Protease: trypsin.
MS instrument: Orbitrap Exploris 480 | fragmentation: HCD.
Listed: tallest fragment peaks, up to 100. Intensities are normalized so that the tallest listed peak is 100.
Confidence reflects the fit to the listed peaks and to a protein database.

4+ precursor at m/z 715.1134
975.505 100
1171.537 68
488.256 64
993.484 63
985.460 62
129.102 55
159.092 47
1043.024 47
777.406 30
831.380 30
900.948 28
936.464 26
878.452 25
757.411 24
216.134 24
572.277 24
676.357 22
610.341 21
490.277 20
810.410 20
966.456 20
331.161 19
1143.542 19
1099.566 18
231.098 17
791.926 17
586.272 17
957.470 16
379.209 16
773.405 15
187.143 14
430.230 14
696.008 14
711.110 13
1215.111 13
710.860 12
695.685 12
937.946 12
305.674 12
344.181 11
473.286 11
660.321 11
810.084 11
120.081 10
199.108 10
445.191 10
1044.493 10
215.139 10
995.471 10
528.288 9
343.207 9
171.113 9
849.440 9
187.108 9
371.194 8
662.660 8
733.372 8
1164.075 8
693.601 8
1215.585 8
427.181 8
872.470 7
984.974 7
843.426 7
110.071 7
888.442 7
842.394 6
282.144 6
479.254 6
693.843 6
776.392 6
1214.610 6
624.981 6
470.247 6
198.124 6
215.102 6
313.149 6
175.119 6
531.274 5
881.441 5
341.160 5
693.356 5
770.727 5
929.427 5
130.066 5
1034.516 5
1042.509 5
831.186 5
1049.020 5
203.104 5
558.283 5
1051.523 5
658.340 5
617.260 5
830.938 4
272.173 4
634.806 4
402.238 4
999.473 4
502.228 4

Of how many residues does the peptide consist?
26 amino acid residues.

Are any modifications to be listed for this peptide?
Negative.

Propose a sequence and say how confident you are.
SKDVTEIVNACDAGREGELIFHNLAR
Reliability: 0.99
Close rivals: nothing close

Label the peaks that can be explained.
- 110.07: H immonium
- 120.08: F immonium
- 175.12: y1
- 187.11: internal DV-CO
- 198.12: b2-H2O
- 199.11: b2-NH3
- 203.10: internal TE-CO
- 215.10: internal DV
- 216.13: b2
- 231.10: internal TE
- 305.67: y5^2
- 313.15: b3-H2O
- 331.16: b3
- 344.18: internal TEI
- 379.21: y6^2
- 402.24: a4
- 430.23: b4
- 445.19: internal DVTE
- 473.29: y4
- 528.29: y14^3
- 531.27: b5
- 572.28: b11-NH3^2
- 610.34: y5
- 660.32: b6
- 662.66: y18^3
- 693.36: y25^4
- 693.60: y25^4 isotope
- 695.69: y19^3
- 710.86: precursor-NH3^4
- 711.11: precursor-NH3^4 isotope
- 733.37: y20^3
- 757.41: y6
- 773.41: b7
- 776.39: y21^3
- 791.93: y14^2
- 810.08: y22^3
- 849.44: y15^2
- 872.47: b8
- 881.44: y24^3
- 900.95: y16^2
- 929.43: b18-NH3^2
- 936.46: y17^2
- 937.95: b18^2
- 984.97: y18-NH3^2
- 985.46: b19-H2O^2
- 993.48: y18^2
- 1034.52: y19-NH3^2
- 1042.51: b20-NH3^2
- 1043.02: y19^2
- 1099.57: y20^2
- 1143.54: b11-NH3
- 1164.08: y21^2
- 1214.61: y22^2
- 1215.11: y22^2 isotope
Further peaks fit a co-eluting peptide: TLDERTDPGWPTTWFAPR (3+), giving b2 215.14, y2 272.17, y3 343.21, y4 490.28, y5 676.36, y6 777.41, b7 831.38, y7 878.45, y8 975.51, b10 1171.54